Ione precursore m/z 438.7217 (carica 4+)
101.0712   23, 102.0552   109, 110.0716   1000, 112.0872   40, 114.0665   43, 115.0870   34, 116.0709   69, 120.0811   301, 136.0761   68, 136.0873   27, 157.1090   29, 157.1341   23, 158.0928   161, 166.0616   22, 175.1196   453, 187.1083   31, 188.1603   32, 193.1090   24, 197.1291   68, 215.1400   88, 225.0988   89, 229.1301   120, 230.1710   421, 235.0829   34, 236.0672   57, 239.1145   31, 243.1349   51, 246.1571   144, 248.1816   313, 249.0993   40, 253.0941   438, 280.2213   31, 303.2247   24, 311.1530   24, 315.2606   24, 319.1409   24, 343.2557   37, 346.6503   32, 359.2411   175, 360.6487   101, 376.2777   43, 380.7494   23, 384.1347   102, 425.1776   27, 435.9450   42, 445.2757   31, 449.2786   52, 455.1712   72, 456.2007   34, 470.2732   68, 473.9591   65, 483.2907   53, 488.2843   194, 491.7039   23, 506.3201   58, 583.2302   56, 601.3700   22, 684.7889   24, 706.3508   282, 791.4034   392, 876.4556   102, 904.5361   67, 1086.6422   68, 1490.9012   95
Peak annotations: 175.12 is y1 +R | 246.16 is y2 +A | 359.24 is y3 +I | 488.28 is y4 +E | 601.37 is y5 +L | 253.09 is b2 +DH | 384.13 is b3 +M | 455.17 is b4 +A | 583.23 is b5 +Q | 360.65 is b6(2+) +H | 157.11 is y1-H2O | 158.09 is y1-NH3 | 229.13 is y2-NH3 | 470.27 is y4-H2O | 235.08 is b2-H2O | 425.18 is b7-H2O(2+) | 225.10 is a2 | 215.14 is LE-CO internal | 243.13 is LE internal | 319.14 is FNG internal | 456.20 is HFNG internal | 101.07 is immonium Q | 102.06 is immonium E | 110.07 is immonium H | 112.09 is immonium R-NH3 | 120.08 is immonium F
ID: DHMAQHFNGLLEIAR
How sure: almost certain
Calculated mass: 1750.8573 Da; Matched intensity: 58%; Backbone bonds with an ion: 10 of 14; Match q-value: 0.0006; Protein's organism: Homo sapiens; Measured neutral mass: 1750.858 Da; Order not fixed by the main ion series: D1-H2, F7-L10

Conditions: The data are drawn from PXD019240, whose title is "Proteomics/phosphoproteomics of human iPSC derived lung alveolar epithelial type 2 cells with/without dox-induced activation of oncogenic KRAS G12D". The specimen is from Homo sapiens. Protease: trypsin. Spectra were acquired on Q Exactive HF-X. Fragment peaks have been charge-reduced to 1+ wherever their charge could be determined.